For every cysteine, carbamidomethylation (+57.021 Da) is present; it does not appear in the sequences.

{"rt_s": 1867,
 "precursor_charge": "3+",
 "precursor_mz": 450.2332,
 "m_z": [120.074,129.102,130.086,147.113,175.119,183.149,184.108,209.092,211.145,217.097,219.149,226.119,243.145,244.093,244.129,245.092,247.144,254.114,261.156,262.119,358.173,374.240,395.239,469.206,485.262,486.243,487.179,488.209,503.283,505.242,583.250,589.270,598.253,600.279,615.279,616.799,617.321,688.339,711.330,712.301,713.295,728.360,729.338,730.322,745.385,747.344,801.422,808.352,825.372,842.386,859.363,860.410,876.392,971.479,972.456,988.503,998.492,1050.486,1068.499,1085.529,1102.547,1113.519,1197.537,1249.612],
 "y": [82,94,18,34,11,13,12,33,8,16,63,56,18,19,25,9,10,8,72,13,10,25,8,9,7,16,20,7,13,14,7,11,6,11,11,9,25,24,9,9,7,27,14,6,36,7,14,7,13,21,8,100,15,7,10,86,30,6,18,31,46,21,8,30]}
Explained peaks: 147.11: y(1)+ +K, 261.16: y(2)+ +N, 374.24: y(3)+ +I, 503.28: y(4)+ +E, 617.32: y(5)+ +N, 745.39: y(6)+ +Q, 860.41: y(7)+ +D, 988.50: y(8)+ +K, 1102.55: y(9)+ +N, 1249.61: y(10)+ +F, 247.14: b(2)+ +VF, 129.10: y(1)-H2O+, 130.09: y(1)-NH3+, 243.15: y(2)-H2O+, 244.13: y(2)-NH3+, 728.36: y(6)-NH3+, 971.48: y(8)-NH3+, 486.24: y(8)-NH3++, 1085.53: y(9)-NH3+, 616.80: y(10)-NH3++, 358.17: b(6)-NH3++, 219.15: a(2)+, 244.09: int DQ, 262.12: int FN, 487.18: int DQNE, 505.24: int FNKD
Interpretation: VFNKDQNEINK
Confidence in the match: confident, 99%
Modifications: none
Elemental formula: C58H93N17O20
Precursor error: -0.4 ppm
Explained intensity: 60%
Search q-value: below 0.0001
Order not shown by the fragments: none

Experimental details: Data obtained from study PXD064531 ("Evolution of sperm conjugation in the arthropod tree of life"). Protease used: trypsin. Spectra from Orbitrap Fusion Lumos.